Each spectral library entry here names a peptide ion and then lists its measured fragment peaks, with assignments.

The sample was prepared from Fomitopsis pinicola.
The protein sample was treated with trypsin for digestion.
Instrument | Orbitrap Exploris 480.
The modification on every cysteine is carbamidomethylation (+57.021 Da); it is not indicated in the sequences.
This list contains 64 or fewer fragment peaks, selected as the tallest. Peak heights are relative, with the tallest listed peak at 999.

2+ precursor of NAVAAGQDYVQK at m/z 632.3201
122.334 (79)
129.102 (111) = y1-H2O
147.112 (134) = y1
158.093 (230) = a2
158.964 (140)
171.114 (94)
186.087 (280) = b2
215.139 (140)
226.556 (999)
240.237 (63)
243.136 (146)
266.760 (63)
268.130 (79) = b3-NH3
275.171 (85) = y2
285.155 (210) = b3
299.205 (77)
511.294 (75)
601.469 (71)
615.298 (179)
678.373 (75)
749.404 (122)
837.404 (116) = y7
907.988 (89)
908.455 (104) = y8
979.487 (248) = y9
1020.561 (173)
Estimated probability: 99%